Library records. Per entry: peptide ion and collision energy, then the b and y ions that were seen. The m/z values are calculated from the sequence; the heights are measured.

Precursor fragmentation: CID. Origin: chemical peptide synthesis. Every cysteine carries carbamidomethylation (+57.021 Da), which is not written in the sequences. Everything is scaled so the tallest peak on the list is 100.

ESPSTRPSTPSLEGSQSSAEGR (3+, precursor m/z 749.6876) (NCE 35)
```text
232.140  12 [y_2]
303.646  8 [y_6 2+]
314.135  8 [b_3]
329.661  8 [b_6 2+]
361.183  12 [y_3]
411.191  4 [y_8 2+]
432.220  23 [y_4]
502.214  4 [b_5]
504.223  8 [y_10 2+]
519.252  46 [y_5]
520.754  15 [b_10 2+]
560.765  12 [y_11 2+]
564.270  8 [b_11 2+]
604.281  4 [y_12 2+]
606.284  100 [y_6]
620.812  12 [b_12 2+]
652.807  38 [y_13 2+]
658.315  27 [b_6]
685.333  54 [b_13 2+]
703.331  12 [y_14 2+]
713.844  35 [b_14 2+]
734.343  38 [y_7]
795.374  27 [y_16 2+]
821.375  58 [y_8]
842.400  8 [b_8]
864.905  19 [b_17 2+]
873.424  12 [y_17 2+]
878.396  85 [y_9]
908.421  12 [b_18 2+]
923.948  4 [y_18 2+]
943.448  19 [b_9]
967.464  8 [y_19 2+]
1007.439  38 [y_10]
1008.461  38 [b_20 2+]
1015.991  65 [y_20 2+]
1036.972  8 [b_21 2+]
1120.523  4 [y_11]
```

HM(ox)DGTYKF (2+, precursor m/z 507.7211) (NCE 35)
```text
166.086  12 [y_1]
285.102  100 [b_2]
361.134  1 [b_6 2+]
365.674  3 [y_6 2+]
400.129  18 [b_3]
425.182  64 [b_7 2+]
439.192  3 [y_7 2+]
615.314  18 [y_5]
730.341  88 [y_6]
849.356  3 [b_7]
```

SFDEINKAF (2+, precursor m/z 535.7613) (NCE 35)
```text
166.086  31 [y_1]
235.108  18 [b_2]
237.123  17 [y_2]
350.135  12 [b_3]
365.218  11 [y_3]
417.703  3 [b_7 2+]
418.711  4 [y_7 2+]
453.222  38 [b_8 2+]
479.261  56 [y_4]
492.245  11 [y_8 2+]
592.345  41 [y_5]
706.304  8 [b_6]
721.388  17 [y_6]
834.399  27 [b_7]
836.415  57 [y_7]
905.436  100 [b_8]
```

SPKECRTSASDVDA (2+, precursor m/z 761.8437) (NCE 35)
```text
442.230  7 [b_4]
506.209  4 [y_5]
509.243  7 [b_9 2+]
552.759  8 [b_10 2+]
602.260  4 [b_5]
610.272  56 [b_11 2+]
659.806  91 [b_12 2+]
664.278  8 [y_7]
669.801  63 [y_12 2+]
717.320  100 [b_13 2+]
718.328  82 [y_13 2+]
859.409  5 [b_7]
921.427  1 [y_9]
1017.478  9 [b_9]
1081.458  14 [y_10]
1104.510  3 [b_10]
1210.500  14 [y_11]
1219.537  5 [b_11]
1338.595  5 [y_12]
```

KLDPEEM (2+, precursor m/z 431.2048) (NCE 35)
```text
150.058  24 [y_1]
227.637  3 [b_4 2+]
242.186  12 [b_2]
279.101  9 [y_2]
356.679  7 [b_6 2+]
357.213  53 [b_3]
408.144  3 [y_3]
505.196  48 [y_4]
583.309  32 [b_5]
620.223  22 [y_5]
712.351  100 [b_6]
```

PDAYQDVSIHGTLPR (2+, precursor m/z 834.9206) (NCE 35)
```text
272.172  14 [y_2]
284.124  10 [b_3]
385.256  11 [y_3]
447.187  8 [b_4]
486.303  9 [y_4]
490.288  1 [y_9 2+]
543.325  56 [y_5]
547.801  1 [y_10 2+]
575.246  16 [b_5]
592.273  2 [b_11 2+]
611.831  5 [y_11 2+]
642.796  3 [b_12 2+]
680.384  85 [y_6]
690.273  40 [b_6]
693.362  17 [y_12 2+]
699.338  6 [b_13 2+]
728.881  100 [y_13 2+]
747.865  2 [b_14 2+]
786.394  11 [y_14 2+]
789.341  17 [b_7]
793.468  30 [y_7]
876.373  6 [b_8]
880.500  98 [y_8]
979.568  56 [y_9]
989.457  6 [b_9]
1094.595  54 [y_10]
1126.516  40 [b_10]
1183.538  6 [b_11]
1222.654  33 [y_11]
1284.585  12 [b_12]
1385.717  8 [y_12]
1397.670  22 [b_13]
1456.754  2 [y_13]
1494.722  3 [b_14]
```

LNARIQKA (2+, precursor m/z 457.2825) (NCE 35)
```text
218.150  9 [y_2]
228.134  11 [b_2]
284.682  2 [b_5 2+]
299.171  3 [b_3]
343.719  6 [y_6 2+]
348.711  2 [b_6 2+]
400.741  10 [y_7 2+]
412.759  100 [b_7 2+]
568.357  7 [b_5]
615.394  2 [y_5]
686.431  10 [y_6]
696.415  36 [b_6]
800.474  2 [y_7]
824.510  3 [b_7]
```

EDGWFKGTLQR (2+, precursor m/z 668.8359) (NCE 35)
```text
303.178  2 [y_2]
416.262  4 [y_3]
425.251  6 [y_7 2+]
488.178  4 [b_4]
517.309  4 [y_4]
518.290  6 [y_8 2+]
546.801  100 [y_9 2+]
574.331  55 [y_5]
604.315  19 [y_10 2+]
635.246  6 [b_5]
702.426  30 [y_6]
849.494  32 [y_7]
```

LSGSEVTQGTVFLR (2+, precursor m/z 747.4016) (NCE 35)
```text
288.203  8 [y_2]
345.177  4 [b_4]
410.737  2 [y_7 2+]
435.271  49 [y_3]
461.261  1 [y_8 2+]
474.219  8 [b_5]
534.340  21 [y_4]
573.288  16 [b_6]
575.317  1 [y_10 2+]
618.833  2 [y_11 2+]
635.388  14 [y_5]
647.344  8 [y_12 2+]
674.336  11 [b_7]
690.859  10 [y_13 2+]
692.409  69 [y_6]
802.394  21 [b_8]
820.468  35 [y_7]
859.416  6 [b_9]
921.515  100 [y_8]
960.463  6 [b_10]
1020.584  37 [y_9]
1059.532  18 [b_11]
1149.626  12 [y_10]
1206.600  6 [b_12]
1236.658  3 [y_11]
1293.680  5 [y_12]
1319.684  10 [b_13]
```

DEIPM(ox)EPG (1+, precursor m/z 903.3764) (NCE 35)
```text
546.223  100 [y_5]
602.249  2 [b_5]
659.307  7 [y_6]
731.292  58 [b_6]
828.344  4 [b_7]
```

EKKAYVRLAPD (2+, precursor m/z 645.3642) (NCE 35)
```text
231.098  49 [y_2]
258.145  5 [b_2]
286.164  2 [y_5 2+]
302.135  2 [y_3]
310.674  2 [b_5 2+]
386.240  17 [b_3]
415.219  26 [y_4]
417.229  9 [y_7 2+]
438.259  2 [b_7 2+]
457.277  28 [b_4]
516.795  40 [y_9 2+]
530.319  33 [b_9 2+]
571.320  36 [y_5]
578.846  44 [b_10 2+]
580.843  100 [y_10 2+]
620.340  12 [b_5]
670.388  14 [y_6]
719.409  5 [b_6]
833.452  43 [y_7]
875.510  20 [b_7]
904.489  78 [y_8]
988.594  1 [b_8]
1032.584  46 [y_9]
1059.631  60 [b_9]
```

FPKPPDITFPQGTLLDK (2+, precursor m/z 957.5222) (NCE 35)
```text
373.223  13 [b_3]
375.224  2 [y_3]
470.276  1 [b_4]
488.308  4 [y_4]
589.356  2 [y_5]
646.377  4 [y_6]
682.356  10 [b_6]
713.872  1 [b_13 2+]
722.888  3 [y_13 2+]
771.414  66 [y_14 2+]
795.440  2 [b_7]
826.956  12 [b_15 2+]
835.462  100 [y_15 2+]
871.488  18 [y_8]
883.988  5 [y_16 2+]
884.469  28 [b_16 2+]
896.488  5 [b_8]
1018.557  8 [y_9]
1043.556  21 [b_9]
1119.604  6 [y_10]
1140.609  2 [b_10]
1232.688  13 [y_11]
1268.667  2 [b_11]
1325.689  4 [b_12]
1347.715  2 [y_12]
1426.737  2 [b_13]
1444.768  4 [y_13]
1539.821  3 [b_14]
1541.821  52 [y_14]
1652.905  2 [b_15]
1669.916  3 [y_15]
```